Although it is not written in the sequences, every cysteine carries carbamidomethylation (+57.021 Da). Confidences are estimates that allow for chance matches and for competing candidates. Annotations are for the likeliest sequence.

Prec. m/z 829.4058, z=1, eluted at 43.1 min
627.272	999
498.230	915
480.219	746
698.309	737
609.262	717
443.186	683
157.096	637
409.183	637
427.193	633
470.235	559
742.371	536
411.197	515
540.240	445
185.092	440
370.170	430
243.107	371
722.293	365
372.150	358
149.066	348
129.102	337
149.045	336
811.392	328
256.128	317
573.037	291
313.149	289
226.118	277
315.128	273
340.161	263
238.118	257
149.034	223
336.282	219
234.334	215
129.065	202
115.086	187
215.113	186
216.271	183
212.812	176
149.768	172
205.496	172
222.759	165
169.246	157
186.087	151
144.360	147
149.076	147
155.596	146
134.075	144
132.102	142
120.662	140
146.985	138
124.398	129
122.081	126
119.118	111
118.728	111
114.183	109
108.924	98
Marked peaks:
int(AG)	129.07
y1	132.10
a2	157.10
b2	185.09
int(AGG)	186.09
int(PAG)	226.12
int(AGGG)	243.11
b3	256.13
b4	313.15
int(GGAE)	315.13
int(PAGGG)	340.16
b5	370.17
b6-H2O	409.18
int(PAGGGA)	411.20
b6	427.19
a7	470.24
b7-H2O	480.22
b7	498.23
b8-H2O	609.26
b8	627.27
b9	698.31
y9	742.37
p-H2O	811.39
Peptide: SPAGGGAEAL (99%)
Monoisotopic mass: 828.3977 Da | Mass error: +0.9 ppm | Explained intensity: 61% | Source protein: Transcription intermediary factor 1-beta (TRIM28, Q13263) | Residues: 50-59 | Taxon: Homo sapiens | Precursor neutral mass: 828.399 Da | Residues the ladder does not order: none

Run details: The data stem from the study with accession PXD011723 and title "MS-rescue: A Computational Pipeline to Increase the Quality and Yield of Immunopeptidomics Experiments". Sample from Homo sapiens. Enzyme: none (no digestion step). Measured on Orbitrap Fusion Lumos.